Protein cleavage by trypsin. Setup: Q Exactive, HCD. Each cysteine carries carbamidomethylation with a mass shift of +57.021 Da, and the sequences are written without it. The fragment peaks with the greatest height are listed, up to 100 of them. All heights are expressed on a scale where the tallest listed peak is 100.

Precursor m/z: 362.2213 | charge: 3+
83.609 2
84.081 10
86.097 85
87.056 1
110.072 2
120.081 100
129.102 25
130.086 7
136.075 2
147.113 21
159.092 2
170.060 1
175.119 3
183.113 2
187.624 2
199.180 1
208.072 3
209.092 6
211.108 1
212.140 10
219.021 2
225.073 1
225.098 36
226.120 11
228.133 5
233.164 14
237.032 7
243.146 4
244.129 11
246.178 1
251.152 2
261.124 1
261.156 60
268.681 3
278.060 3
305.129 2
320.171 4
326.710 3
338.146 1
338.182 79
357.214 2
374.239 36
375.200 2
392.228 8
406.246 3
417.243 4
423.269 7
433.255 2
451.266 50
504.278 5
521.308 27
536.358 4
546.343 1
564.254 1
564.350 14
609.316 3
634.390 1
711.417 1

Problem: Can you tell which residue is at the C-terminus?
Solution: It is lysine (K).

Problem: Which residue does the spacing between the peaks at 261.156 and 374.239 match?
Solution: Delta = 113.083; match: leucine or isoleucine (L/I) (residue mass 113.084).

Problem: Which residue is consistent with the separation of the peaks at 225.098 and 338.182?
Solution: The difference is 113.084, which corresponds to leucine or isoleucine (L/I), residue mass 113.084.

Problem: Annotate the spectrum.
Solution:
  84.081 Imm-K-NH3
  86.097 Imm-L/I
  87.056 Imm-N
  110.072 Imm-H
  120.081 Imm-F
  129.102 y1-H2O
  130.086 y1-NH3
  147.113 y1
  187.624 y3^2
  225.098 b2
  228.133 int. LN
  243.146 y2-H2O
  244.129 y2-NH3
  251.152 int. HL
  261.156 y2
  320.171 b3-H2O
  338.182 b3
  357.214 y3-NH3
  374.239 y3
  375.200 int. FLN
  423.269 a4
  433.255 b4-H2O
  451.266 b4
  504.278 y4-NH3
  521.308 y4
  536.358 a5
  546.343 b5-H2O
  564.350 b5
  634.390 y5
  711.417 b6

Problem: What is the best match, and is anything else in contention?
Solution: SHLLLFLNK (very strong, 99%)

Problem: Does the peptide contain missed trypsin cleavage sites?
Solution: No.

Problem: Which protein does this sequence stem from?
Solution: Protein disulfide-isomerase (PSYICH_LOCUS9341, A0A9P0GF67), residues 256 to 264.